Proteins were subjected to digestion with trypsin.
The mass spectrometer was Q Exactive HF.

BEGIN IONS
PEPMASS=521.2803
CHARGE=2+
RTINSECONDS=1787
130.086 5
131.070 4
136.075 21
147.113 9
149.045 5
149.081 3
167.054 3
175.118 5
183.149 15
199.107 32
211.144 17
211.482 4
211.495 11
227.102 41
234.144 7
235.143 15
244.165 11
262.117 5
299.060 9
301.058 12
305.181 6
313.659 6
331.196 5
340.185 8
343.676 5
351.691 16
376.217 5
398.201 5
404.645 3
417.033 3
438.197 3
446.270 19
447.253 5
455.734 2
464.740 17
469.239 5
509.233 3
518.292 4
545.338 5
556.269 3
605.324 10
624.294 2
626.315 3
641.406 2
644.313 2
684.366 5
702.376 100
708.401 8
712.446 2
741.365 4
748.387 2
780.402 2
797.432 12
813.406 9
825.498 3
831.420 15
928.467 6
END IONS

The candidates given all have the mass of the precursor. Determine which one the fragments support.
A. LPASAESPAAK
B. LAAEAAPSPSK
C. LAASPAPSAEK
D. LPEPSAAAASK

Answer: D

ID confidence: 99%
Matched peaks: 130.086 [y1-NH3] | 147.113 [y1] | 183.149 [a2] | 199.107 [int. PE-CO] | 211.144 [b2] | 227.102 [int. PE] | 234.144 [y2] | 305.181 [y3] | 340.185 [b3] | 351.691 [y8 2+] | 376.217 [y4] | 398.201 [int. PSAAA] | 447.253 [y5] | 455.734 [y10-H2O 2+] | 464.740 [y10 2+] | 469.239 [int. PSAAAA] | 518.292 [y6] | 605.324 [y7] | 684.366 [y8-H2O] | 702.376 [y8] | 813.406 [y9-H2O] | 831.420 [y9] | 928.467 [y10]